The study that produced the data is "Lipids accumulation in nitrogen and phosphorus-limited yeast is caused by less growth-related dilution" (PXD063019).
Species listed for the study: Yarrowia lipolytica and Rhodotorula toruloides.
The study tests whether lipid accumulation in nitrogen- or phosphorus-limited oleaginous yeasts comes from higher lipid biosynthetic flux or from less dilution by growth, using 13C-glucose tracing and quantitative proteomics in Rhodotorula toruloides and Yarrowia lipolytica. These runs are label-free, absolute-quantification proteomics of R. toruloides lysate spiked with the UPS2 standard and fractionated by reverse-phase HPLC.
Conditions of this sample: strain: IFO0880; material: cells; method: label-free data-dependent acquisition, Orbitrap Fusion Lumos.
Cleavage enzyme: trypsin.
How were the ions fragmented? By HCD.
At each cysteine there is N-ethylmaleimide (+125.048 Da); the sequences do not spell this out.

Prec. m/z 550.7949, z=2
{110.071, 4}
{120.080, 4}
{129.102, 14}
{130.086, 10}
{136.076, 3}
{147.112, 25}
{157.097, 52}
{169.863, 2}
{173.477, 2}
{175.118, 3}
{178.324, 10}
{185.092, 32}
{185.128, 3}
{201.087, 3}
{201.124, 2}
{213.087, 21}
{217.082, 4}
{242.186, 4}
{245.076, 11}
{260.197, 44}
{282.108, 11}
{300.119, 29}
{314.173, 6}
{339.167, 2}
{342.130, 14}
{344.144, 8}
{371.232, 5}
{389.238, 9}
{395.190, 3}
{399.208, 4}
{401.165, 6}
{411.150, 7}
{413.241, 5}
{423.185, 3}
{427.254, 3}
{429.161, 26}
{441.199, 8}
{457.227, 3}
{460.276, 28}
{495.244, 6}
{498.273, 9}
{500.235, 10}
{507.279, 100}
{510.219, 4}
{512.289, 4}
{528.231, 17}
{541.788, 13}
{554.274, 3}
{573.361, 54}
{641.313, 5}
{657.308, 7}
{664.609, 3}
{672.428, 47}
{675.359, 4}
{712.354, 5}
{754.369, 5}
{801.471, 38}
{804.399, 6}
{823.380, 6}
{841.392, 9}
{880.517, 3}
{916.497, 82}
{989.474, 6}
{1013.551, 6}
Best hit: SPDEVIAEIK (confidence 0.99)
Molecular formula: C48H81N11O18; Calculated mass: 1099.5761 Da; Bonds covered: 9 of 9; Neutral mass: 1099.575 Da; Residues whose order the peaks leave open: none
Fragment annotation:
{110.071, 4} = ?
{120.080, 4} = ?
{129.102, 14} = y1-H2O
{130.086, 10} = y1-NH3
{136.076, 3} = ?
{147.112, 25} = y1
{157.097, 52} = a2
{169.863, 2} = ?
{173.477, 2} = ?
{175.118, 3} = ?
{178.324, 10} = ?
{185.092, 32} = b2
{185.128, 3} = int IA
{201.087, 3} = int AE
{201.124, 2} = ?
{213.087, 21} = int PD
{217.082, 4} = int DE-CO
{242.186, 4} = y2-H2O
{245.076, 11} = int DE
{260.197, 44} = y2
{282.108, 11} = b3-H2O
{300.119, 29} = b3
{314.173, 6} = int IAE
{339.167, 2} = ?
{342.130, 14} = int PDE
{344.144, 8} = int DEV
{371.232, 5} = y3-H2O
{389.238, 9} = y3
{395.190, 3} = ?
{399.208, 4} = ?
{401.165, 6} = a4
{411.150, 7} = b4-H2O
{413.241, 5} = int EVIA
{423.185, 3} = ?
{427.254, 3} = int IAEI
{429.161, 26} = b4
{441.199, 8} = int PDEV
{457.227, 3} = int DEVI
{460.276, 28} = y4
{495.244, 6} = ?
{498.273, 9} = y9-H2O++
{500.235, 10} = a5
{507.279, 100} = y9++
{510.219, 4} = b5-H2O
{512.289, 4} = ?
{528.231, 17} = b5
{541.788, 13} = parent-H2O++
{554.274, 3} = ?
{573.361, 54} = y5
{641.313, 5} = b6
{657.308, 7} = ?
{664.609, 3} = ?
{672.428, 47} = y6
{675.359, 4} = ?
{712.354, 5} = b7
{754.369, 5} = ?
{801.471, 38} = y7
{804.399, 6} = ?
{823.380, 6} = b8-H2O
{841.392, 9} = b8
{880.517, 3} = ?
{916.497, 82} = y8
{989.474, 6} = ?
{1013.551, 6} = y9